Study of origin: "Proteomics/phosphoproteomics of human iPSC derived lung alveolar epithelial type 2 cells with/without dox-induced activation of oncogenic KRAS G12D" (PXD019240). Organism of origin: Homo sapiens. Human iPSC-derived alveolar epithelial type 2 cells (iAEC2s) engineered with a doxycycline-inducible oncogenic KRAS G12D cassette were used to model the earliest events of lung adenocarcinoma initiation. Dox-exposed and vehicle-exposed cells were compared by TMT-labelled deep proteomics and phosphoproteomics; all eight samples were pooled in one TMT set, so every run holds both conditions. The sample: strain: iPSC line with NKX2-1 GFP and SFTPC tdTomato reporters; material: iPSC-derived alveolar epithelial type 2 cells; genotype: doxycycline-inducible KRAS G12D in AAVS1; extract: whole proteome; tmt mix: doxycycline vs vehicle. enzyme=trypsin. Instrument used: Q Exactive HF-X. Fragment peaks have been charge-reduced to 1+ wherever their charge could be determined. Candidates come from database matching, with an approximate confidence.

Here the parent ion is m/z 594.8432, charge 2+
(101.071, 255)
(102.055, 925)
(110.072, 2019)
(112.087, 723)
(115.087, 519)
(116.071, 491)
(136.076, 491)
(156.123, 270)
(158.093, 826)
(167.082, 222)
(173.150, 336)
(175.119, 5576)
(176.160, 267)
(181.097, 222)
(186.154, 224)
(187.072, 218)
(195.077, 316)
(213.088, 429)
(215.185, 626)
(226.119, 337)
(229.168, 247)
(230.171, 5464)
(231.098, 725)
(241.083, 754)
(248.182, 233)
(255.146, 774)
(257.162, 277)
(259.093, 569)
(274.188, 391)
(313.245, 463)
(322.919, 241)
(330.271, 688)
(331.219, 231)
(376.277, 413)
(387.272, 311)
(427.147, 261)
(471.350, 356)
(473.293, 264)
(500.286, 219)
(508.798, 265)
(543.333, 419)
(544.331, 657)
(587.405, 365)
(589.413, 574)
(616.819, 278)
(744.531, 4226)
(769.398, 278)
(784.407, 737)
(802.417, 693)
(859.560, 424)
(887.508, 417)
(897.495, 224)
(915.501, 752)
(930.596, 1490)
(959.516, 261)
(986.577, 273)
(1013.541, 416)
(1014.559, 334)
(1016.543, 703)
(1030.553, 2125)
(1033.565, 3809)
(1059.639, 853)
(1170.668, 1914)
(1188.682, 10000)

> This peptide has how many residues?
Length: 8 residues.

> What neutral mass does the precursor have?
Using (m/z − 1.00728) × 2, the mass is 1187.672 Da.

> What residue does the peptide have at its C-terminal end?
Arginine, symbol R.

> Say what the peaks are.
a1: 102.055
R-NH3 immonium: 112.087
y1-NH3: 158.093
y1: 175.119
cleaved tag: 230.171
a2: 231.098
b2-H2O: 241.083
y2-NH3: 257.162
b2: 259.093
y2: 274.188
y3: 387.272
b4-H2O: 427.147
internal ADK[+229.1629]: 544.331
y4: 744.531
b5-H2O: 784.407
b5: 802.417
y5: 859.560
a6: 887.508
b6-H2O: 897.495
b6: 915.501
y6: 930.596
y7: 1059.639
parent: 1188.682

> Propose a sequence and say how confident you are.
EEADK[+229.1629]LVR [firm, 99%]

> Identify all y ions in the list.
y1, y2, y3, y4, y5, y6 and y7.